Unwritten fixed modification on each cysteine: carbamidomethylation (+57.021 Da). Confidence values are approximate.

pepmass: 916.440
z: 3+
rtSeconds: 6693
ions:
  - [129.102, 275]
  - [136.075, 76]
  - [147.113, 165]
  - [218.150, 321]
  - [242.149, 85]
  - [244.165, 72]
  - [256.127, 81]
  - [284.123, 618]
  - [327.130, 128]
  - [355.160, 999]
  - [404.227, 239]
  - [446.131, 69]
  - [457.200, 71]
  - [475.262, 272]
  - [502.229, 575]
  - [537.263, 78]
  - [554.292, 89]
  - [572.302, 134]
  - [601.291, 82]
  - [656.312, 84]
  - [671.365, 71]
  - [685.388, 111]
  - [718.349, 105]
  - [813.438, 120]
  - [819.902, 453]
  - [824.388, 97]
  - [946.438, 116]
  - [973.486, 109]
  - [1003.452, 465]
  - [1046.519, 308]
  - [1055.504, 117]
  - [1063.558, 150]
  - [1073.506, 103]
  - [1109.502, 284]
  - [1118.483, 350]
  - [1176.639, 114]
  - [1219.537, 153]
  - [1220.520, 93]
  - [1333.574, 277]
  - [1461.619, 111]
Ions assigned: 129.102 (y1-H2O), 147.113 (y1), 218.150 (y2), 404.227 (y3), 475.262 (y4), 502.229 (y9++), 718.349 (y6), 946.438 (y8), 973.486 (b9), 1003.452 (y9), 1118.483 (y10), 1219.537 (y11), 1333.574 (y12), 1461.619 (y13)
Sequence: [Acetyl]-GDVAFVKDVTVLQNTDGNNNEAWAK (prob. 80%); else GDVAFVK[Acetyl]DVTVLQNTDGNNNEAWAK (prob. 20%)
Source protein: Lactotransferrin (LTF, P02788) | Organism: Homo sapiens

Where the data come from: Species sampled: Homo sapiens. These are HCD spectra.